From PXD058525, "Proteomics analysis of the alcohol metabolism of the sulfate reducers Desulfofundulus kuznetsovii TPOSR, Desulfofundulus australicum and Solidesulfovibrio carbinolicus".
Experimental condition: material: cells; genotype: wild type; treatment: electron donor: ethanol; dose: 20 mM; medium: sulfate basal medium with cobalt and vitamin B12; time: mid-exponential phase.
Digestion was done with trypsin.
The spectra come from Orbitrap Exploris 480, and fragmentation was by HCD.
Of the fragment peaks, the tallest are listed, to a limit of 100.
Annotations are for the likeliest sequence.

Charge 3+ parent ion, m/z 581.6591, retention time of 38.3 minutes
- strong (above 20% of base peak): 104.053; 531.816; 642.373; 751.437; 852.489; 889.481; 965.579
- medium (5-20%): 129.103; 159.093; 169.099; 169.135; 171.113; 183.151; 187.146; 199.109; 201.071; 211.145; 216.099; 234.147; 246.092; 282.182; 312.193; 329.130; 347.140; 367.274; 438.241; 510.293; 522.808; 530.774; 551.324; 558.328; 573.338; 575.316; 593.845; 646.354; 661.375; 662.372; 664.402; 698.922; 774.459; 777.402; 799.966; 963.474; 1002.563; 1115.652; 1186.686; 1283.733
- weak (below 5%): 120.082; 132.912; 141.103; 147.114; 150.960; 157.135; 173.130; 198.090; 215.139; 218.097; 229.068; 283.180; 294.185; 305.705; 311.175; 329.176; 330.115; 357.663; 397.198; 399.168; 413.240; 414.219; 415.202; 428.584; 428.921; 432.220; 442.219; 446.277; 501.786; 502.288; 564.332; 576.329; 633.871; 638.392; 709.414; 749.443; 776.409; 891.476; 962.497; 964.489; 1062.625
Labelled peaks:
446.277	y4
575.316	y5
646.354	y6
774.459	y7
889.481	y8
1002.563	y9
501.786	y9^2
1115.652	y10
558.328	y10^2
1186.686	y11
593.845	y11^2
1283.733	y12
642.373	y12^2
698.922	y13^2
749.443	y14^2
246.092	b2
347.140	b3
229.068	b2-NH3
329.130	b3-H2O
330.115	b3-NH3
442.219	b4-H2O
776.409	b15-NH3^2
218.097	a2
282.182	int. IPA
510.293	int. PALID
638.392	int. PALIDK
104.053	imm M
Best hit: MNTIPALIDKAEASLR
Reliability: 99%
Elemental formula: C75H131N21O24S; Calculated monoisotopic mass: 1741.9397 Da; Error: +9.1 ppm; Matched intensity: 43%; Bonds covered: 11 of 15; Protein: DNA-binding protein (C3Y92_17755, A0A4P6HS27); Protein positions: 1-16; Precursor neutral mass: 1741.955 Da; Order not fixed by the main ion series: M1-N2, A13-R16
Probably mixed in: TPLTSLLGFSK (2+), giving y1 147.114, b2 199.109, y2 234.147, b3 312.193, b4 413.240, y5 551.324, y6 664.402, y7 751.437, y8 852.489, y10 1062.625